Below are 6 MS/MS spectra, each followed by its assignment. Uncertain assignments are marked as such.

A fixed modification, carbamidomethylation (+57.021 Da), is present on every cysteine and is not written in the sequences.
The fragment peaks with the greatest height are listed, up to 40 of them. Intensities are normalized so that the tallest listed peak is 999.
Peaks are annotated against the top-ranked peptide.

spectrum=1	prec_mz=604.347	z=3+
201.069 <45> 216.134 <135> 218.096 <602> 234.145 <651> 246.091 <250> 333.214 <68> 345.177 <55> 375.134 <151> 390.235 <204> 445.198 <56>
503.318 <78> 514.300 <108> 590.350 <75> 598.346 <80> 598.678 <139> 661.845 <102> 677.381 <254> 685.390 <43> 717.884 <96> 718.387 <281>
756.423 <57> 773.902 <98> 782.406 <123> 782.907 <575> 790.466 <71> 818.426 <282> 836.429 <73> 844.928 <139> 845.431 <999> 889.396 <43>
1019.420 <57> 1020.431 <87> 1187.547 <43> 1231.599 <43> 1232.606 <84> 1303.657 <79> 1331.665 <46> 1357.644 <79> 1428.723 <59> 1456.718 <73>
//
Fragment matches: {"514.30": "y4", "598.35": "precursor-H2O³⁺", "598.68": "precursor-NH3³⁺", "685.39": "y11²⁺", "756.42": "y6"}
Best match: QSIIDLKEKEIPELR [possible, 60%] or something unlisted [possible, 40%]

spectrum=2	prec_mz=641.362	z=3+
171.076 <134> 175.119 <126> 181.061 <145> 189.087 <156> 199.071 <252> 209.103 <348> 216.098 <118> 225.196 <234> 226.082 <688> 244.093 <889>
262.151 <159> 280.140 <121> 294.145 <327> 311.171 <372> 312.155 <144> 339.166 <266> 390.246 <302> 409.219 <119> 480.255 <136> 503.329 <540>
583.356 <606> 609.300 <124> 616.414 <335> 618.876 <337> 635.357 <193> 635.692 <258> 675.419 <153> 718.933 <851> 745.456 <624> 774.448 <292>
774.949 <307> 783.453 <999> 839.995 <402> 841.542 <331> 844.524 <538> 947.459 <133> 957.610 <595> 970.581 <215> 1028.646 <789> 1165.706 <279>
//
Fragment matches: {"175.12": "y1", "209.10": "int(AH)", "216.10": "a2", "226.08": "b2-H2O", "244.09": "b2", "262.15": "y2", "280.14": "int(AHA)", "339.17": "b3-H2O", "390.25": "y3", "409.22": "int(SLAH)", "503.33": "y4", "583.36": "y10²⁺", "616.41": "y5", "618.88": "y11²⁺", "635.36": "precursor-H2O³⁺", "635.69": "precursor-NH3³⁺", "675.42": "y12²⁺", "718.93": "y13²⁺", "745.46": "y6", "774.45": "y14-H2O²⁺", "774.95": "y14-H2O²⁺ 13C", "783.45": "y14²⁺", "840.00": "y15²⁺", "844.52": "y7", "947.46": "b9-H2O", "957.61": "y8", "1028.65": "y9", "1165.71": "y10"}
Best match: ENIESLAHALVEIIKSR [confident, 99%]
Modifications: none

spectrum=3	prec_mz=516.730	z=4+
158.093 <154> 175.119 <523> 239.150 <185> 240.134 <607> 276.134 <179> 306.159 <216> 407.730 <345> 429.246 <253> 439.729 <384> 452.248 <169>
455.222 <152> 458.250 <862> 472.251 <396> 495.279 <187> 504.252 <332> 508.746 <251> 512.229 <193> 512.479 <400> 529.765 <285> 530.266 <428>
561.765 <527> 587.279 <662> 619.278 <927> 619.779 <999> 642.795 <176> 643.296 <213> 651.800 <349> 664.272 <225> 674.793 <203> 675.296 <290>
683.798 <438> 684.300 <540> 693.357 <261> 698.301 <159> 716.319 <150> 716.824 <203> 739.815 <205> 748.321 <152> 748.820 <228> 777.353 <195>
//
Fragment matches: {"158.09": "y1-NH3", "175.12": "y1", "240.13": "b2", "276.13": "b5-H2O²⁺", "407.73": "y7-CH4SO²⁺", "439.73": "y7²⁺", "455.22": "b4", "472.25": "y8-CH4SO²⁺", "504.25": "y8²⁺", "512.23": "precursor-H2O⁴⁺", "512.48": "precursor-H2O⁴⁺ 13C", "529.77": "y9-CH4SO²⁺", "561.77": "y9²⁺", "587.28": "y10-CH4SO²⁺", "619.28": "y10²⁺", "619.78": "y10²⁺ 13C", "651.80": "y11-CH4SO²⁺", "674.79": "y11-H2O²⁺", "675.30": "y11-H2O²⁺ 13C", "683.80": "y11²⁺", "684.30": "y11²⁺ 13C", "716.32": "y12-CH4SO²⁺", "716.82": "y12-CH4SO²⁺ 13C", "748.32": "y12²⁺", "748.82": "y12²⁺ 13C"}
Best match: [Gln->pyro-Glu]-QKNTNEEDDEVREAM[Oxidation]TR [confident, 99%]
Modifications: cyclisation to pyroglutamate on the N-terminus and oxidation on M15

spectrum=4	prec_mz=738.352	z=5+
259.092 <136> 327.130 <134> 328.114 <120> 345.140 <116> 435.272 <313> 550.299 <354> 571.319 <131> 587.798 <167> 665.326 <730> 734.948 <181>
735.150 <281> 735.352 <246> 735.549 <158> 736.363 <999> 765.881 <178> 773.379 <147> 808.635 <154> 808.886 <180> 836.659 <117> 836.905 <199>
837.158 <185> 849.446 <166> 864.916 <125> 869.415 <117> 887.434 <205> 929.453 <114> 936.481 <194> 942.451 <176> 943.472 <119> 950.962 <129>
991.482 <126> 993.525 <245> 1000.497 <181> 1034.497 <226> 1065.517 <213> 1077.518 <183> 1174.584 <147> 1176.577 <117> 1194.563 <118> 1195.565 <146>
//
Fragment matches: {"259.09": "int(EE)", "327.13": "b3-H2O", "328.11": "b3-NH3", "345.14": "b3", "435.27": "y3", "550.30": "y4", "665.33": "y5", "734.95": "precursor-NH3⁵⁺", "735.15": "precursor-NH3⁵⁺ 13C", "735.35": "precursor-NH3⁵⁺ 13C2", "735.55": "precursor-NH3⁵⁺ 13C3", "736.36": "y6", "765.88": "y13²⁺", "849.45": "y7", "929.45": "y23³⁺", "936.48": "y8", "942.45": "y16-NH3²⁺", "950.96": "y16²⁺", "991.48": "y24³⁺", "1000.50": "y17²⁺", "1034.50": "y25³⁺", "1065.52": "y9", "1077.52": "y26³⁺", "1194.56": "y10", "1195.57": "y10 13C"}
Best match: NTELEEWLRQEMEVQNQHAKEESLADDLFR [confident, 99%]
Modifications: none

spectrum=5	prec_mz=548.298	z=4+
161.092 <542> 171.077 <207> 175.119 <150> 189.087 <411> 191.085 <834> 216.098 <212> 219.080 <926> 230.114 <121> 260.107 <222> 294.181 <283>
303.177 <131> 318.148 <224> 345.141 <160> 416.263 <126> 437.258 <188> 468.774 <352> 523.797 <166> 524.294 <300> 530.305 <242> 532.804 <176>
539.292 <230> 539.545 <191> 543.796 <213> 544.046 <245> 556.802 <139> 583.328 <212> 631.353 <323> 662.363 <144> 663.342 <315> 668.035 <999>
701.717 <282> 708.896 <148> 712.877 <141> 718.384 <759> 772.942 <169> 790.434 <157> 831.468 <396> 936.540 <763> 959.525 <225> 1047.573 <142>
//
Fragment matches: {"161.09": "a2", "171.08": "b2-H2O", "175.12": "y1", "189.09": "b2", "216.10": "int(TN)", "303.18": "y2", "345.14": "int(TNE)", "416.26": "y3", "530.31": "y4", "543.80": "precursor-H2O⁴⁺", "544.05": "precursor-NH3⁴⁺", "631.35": "y5", "668.04": "y17³⁺", "701.72": "y18³⁺", "708.90": "y12²⁺", "718.38": "y6", "772.94": "y13²⁺", "831.47": "y7", "959.53": "y8"}
Best match: STTNELKSEKLQISTNLQR [confident, 99%]
Modifications: none

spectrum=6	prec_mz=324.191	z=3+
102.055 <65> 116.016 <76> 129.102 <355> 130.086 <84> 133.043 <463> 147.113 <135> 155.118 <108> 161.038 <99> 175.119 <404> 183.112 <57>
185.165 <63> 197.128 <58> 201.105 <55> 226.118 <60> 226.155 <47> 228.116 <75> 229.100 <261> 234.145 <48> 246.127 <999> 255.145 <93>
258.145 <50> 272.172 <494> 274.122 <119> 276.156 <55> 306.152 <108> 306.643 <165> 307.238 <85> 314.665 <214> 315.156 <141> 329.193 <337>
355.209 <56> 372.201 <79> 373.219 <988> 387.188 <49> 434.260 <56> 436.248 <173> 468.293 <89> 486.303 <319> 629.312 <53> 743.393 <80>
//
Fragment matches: {"102.06": "E immonium", "129.10": "y1-H2O", "130.09": "y1-NH3", "147.11": "y1", "258.15": "y2-H2O", "276.16": "y2", "314.67": "y5-H2O²⁺", "372.20": "y6²⁺", "387.19": "y3-H2O", "436.25": "y7²⁺", "629.31": "y5-NH3", "743.39": "y6"}
Best match: VKPQLEEK [probable, 90%]
Modifications: none

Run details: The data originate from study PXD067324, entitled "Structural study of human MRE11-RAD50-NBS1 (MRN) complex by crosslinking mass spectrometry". The sample is from Homo sapiens. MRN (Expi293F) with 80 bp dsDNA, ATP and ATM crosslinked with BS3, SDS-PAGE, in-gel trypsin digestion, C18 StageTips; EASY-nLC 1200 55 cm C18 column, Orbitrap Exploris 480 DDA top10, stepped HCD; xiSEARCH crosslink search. The protease here was trypsin. Acquisition instrument: Orbitrap Exploris 480. Fragments with a clear isotope pattern were recalculated as singly charged ions.